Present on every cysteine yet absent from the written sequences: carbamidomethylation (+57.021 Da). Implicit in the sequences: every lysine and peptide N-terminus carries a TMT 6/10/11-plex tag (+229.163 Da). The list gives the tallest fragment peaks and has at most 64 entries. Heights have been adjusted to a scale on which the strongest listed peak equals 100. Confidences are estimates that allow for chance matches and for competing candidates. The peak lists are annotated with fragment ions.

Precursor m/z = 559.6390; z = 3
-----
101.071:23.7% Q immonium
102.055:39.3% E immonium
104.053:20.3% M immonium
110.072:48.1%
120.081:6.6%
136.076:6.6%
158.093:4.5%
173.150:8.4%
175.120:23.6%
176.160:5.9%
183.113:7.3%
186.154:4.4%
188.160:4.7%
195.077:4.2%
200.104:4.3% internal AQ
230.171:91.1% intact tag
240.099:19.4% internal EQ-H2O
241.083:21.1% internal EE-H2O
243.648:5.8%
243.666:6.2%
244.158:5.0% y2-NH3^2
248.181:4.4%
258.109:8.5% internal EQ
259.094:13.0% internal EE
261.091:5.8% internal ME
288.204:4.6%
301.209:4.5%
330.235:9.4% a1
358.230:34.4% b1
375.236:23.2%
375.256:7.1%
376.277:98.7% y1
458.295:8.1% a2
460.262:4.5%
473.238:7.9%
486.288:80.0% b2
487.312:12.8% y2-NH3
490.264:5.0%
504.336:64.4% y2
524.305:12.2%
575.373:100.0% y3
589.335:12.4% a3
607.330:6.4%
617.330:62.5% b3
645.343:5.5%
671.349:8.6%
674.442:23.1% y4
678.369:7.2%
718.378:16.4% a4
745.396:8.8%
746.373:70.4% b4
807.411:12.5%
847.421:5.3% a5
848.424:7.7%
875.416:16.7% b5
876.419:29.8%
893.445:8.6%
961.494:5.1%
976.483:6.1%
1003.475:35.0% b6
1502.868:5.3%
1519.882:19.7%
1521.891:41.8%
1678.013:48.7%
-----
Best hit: QQMEEQVAQK
Match confidence: 0.99
Mods: only the fixed ones
Molecular formula: C65[13C]8H123N17[15N]2O23S
Cleavages seen: 9 of 9
Source protein: Switch-associated protein 70 (SWAP70, Q9UH65)
Protein positions: 399-408
Protein's organism: Homo sapiens
Precursor neutral mass: 1675.895 Da
Residues the ladder does not order: none

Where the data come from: The analysed material came from Homo sapiens. Tryptic digestion, TMT 10-plex labelling of eight samples, pooling, basic reversed-phase HPLC into 12 fractions; each fraction analysed directly for proteome and after phosphopeptide enrichment; HCD on Q Exactive HF-X; MaxQuant/Andromeda peak lists. Sample conditions: strain: iPSC line with NKX2-1 GFP and SFTPC tdTomato reporters; material: iPSC-derived alveolar epithelial type 2 cells; genotype: doxycycline-inducible KRAS G12D in AAVS1; extract: whole proteome; tmt mix: doxycycline vs vehicle. Protease: trypsin. The peptides were measured on Q Exactive HF-X. These are deconvoluted peaks, so an ion of higher charge, the precursor included, can appear at its 1+ m/z.